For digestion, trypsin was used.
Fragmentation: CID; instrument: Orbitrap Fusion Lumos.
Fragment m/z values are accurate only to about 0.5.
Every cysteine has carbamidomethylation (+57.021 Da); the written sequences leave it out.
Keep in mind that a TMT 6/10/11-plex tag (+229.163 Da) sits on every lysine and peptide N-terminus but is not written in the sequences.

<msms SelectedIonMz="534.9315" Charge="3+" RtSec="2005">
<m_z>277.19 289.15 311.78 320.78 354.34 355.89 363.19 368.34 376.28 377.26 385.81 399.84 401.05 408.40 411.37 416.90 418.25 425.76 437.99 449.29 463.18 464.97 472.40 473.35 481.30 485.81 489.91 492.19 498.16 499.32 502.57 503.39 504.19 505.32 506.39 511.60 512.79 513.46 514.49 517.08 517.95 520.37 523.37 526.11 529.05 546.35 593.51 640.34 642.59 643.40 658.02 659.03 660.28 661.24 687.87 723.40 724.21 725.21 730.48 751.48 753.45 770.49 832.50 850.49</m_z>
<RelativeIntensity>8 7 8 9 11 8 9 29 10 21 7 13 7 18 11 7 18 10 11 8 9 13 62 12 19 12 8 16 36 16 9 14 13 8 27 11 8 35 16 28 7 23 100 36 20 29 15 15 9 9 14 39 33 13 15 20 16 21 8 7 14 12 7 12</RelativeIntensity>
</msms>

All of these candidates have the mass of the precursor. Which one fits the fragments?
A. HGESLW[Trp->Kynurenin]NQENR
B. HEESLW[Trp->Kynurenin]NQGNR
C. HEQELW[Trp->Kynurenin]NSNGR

The answer is HGESLW[Trp->Kynurenin]NQENR, option A.

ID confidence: 0.90
Peak identities:
- 289.15: y2
- 418.25: y3
- 546.35: y4
- 660.28: y5
- 850.49: y6
- 425.76: y6(2+)
- 526.11: y8(2+)
- 277.19: b3(2+)
- 640.34: b4
- 320.78: b4(2+)
- 753.45: b5
- 377.26: b5(2+)
- 472.40: b6(2+)
- 593.51: b8(2+)
- 658.02: b9(2+)
- 832.50: y6-H2O
- 416.90: y6-H2O(2+)
- 661.24: y5 13C